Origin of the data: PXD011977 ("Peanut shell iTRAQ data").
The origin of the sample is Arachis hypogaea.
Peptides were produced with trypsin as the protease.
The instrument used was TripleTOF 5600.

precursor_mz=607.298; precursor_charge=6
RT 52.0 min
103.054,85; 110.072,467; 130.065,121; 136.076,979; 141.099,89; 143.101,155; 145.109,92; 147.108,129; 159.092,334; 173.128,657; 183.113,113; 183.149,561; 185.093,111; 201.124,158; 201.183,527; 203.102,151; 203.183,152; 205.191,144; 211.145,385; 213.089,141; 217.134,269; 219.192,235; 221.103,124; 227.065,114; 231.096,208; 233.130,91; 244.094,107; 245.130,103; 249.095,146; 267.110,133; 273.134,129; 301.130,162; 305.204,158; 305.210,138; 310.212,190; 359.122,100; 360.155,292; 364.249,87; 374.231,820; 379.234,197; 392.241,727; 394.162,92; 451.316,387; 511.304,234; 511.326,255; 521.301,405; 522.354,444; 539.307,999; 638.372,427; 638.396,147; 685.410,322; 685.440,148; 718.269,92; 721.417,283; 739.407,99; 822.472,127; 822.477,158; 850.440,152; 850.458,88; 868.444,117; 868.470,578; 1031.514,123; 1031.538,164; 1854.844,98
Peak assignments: 451.316: y1, 522.354: y2, 685.410: y3, 822.477: y4, 1854.844: y12, 392.241: b1, 539.307: b2, 638.372: b3, 868.470: b5, 1031.538: b6, 521.301: b2-H2O, 721.417: b4-H2O, 850.458: b5-H2O, 364.249: a1, 511.326: a2, 173.128: internal VT-CO, 183.113: internal VT-H2O, 183.149: internal PI-CO, 201.124: internal VT, 203.102: internal TE-CO, 211.145: internal PI, 231.096: internal TE, 273.134: internal HY-CO, 301.130: internal HY, 310.212: internal PIV, 360.155: internal DPF, 110.072: immonium H, 136.076: immonium Y, 159.092: immonium W, 305.210: tag ion
Peptide call: (itraq8)-SFVTEYPIVSIEDPFDQDDWEHYAK(itraq8)
Conf.: very likely
Not ruled out: none
Mods: an iTRAQ 8-plex tag on the N-terminus and an iTRAQ 8-plex tag on K25; Elemental formula: C154[13C]14H240N36[15N]2O52; Explained intensity: 65%; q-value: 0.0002; Neutral mass: 3637.744 Da